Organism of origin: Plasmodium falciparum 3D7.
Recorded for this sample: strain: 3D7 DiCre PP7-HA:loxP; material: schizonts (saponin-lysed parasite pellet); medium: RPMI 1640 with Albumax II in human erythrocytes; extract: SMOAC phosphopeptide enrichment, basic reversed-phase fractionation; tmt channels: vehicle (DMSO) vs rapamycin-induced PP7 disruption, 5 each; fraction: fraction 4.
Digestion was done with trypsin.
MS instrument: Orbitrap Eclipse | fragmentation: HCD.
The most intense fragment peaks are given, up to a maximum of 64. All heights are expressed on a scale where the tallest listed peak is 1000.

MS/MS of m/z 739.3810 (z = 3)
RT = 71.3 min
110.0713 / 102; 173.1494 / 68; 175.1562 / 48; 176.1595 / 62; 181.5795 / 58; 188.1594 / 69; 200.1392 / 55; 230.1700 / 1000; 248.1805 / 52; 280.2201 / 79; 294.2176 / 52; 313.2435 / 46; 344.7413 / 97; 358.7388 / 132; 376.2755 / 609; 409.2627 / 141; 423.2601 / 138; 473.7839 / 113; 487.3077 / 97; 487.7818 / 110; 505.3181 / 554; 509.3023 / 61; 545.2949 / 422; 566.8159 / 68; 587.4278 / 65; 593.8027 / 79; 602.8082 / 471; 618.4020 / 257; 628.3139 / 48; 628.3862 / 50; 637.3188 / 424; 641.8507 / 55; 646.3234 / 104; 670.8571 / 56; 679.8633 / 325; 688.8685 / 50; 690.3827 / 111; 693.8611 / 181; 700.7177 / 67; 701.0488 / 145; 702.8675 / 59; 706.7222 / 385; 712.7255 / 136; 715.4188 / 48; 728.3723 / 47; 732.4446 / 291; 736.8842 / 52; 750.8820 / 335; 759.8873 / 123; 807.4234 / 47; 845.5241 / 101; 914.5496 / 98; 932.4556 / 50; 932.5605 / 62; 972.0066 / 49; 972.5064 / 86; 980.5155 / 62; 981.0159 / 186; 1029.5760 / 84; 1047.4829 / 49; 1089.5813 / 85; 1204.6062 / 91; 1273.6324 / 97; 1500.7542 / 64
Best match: [TMT6plex]-K[TMT6plex]EEEDDS[Phospho]LNIEK[TMT6plex]
Conf.: 0.99
Formula: C83[13C]12H158N18[15N]3O36P
Theoretical neutral mass: 2215.1230 Da
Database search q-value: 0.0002
Organism: Plasmodium falciparum
Matched peaks: y1 (376.28), y2 (505.32), y3 (618.40), y4 (732.44), b1 (587.43), b1^2 (294.22), b2^2 (358.74), b3^2 (423.26), b4^2 (487.78), b5 (1089.58), b5^2 (545.29), b6 (1204.61), b6^2 (602.81), y2-H2O (487.31), y4-NH3 (715.42), y6-H3PO4 (914.55), y7-H3PO4 (1029.58), b6-H2O^2 (593.80), b7-H3PO4 (1273.63), b7-H3PO4^2 (637.32), b8-H3PO4^2 (693.86), b9-H3PO4 (1500.75), b9-H3PO4^2 (750.88), b10-H3PO4^2 (807.42), p-H3PO4^3 (706.72), cleaved tag (230.17)